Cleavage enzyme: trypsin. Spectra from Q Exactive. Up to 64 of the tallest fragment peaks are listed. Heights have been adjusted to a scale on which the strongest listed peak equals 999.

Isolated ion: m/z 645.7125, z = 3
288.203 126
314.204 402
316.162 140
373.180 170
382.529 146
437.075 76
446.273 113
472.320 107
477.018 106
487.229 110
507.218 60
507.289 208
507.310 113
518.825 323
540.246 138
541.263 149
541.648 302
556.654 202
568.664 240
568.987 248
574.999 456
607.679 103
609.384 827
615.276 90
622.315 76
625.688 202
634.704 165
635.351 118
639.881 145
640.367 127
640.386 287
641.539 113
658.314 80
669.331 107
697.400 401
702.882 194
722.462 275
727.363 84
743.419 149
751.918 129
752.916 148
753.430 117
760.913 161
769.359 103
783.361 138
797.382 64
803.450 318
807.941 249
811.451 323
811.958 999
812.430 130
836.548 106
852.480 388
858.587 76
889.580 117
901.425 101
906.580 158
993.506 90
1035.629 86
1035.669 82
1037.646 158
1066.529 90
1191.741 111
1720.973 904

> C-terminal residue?
R (arginine).

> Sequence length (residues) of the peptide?
18 amino acid residues.

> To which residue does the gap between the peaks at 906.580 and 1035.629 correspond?
The peaks are 129.049 apart, matching glutamate (E) with residue mass 129.043.

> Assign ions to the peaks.
288.203 y(2) +LR
472.320 y(4) +AI
609.384 y(5) +H
722.462 y(6) +I
906.580 y(8) +AL
1035.629 y(9) +E
1191.741 y(11) +GV
639.881 y(12)^2+ +S
811.451 y(15)^2+ +TQN
1720.973 y(16) +V
314.204 b(3) +TLV
751.918 y(14)-18^2+
852.480 y(16)-17^2+
727.363 b(7)-17

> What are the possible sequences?
TLVTQNSGVEALIHAILR
Posterior probability: 0.99

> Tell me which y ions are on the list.
y2, y4, y5, y6, y8, y9, y11, y12, y15 and y16.

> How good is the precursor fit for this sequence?
The error is +10.7 ppm, given a calculated m/z of 645.7056.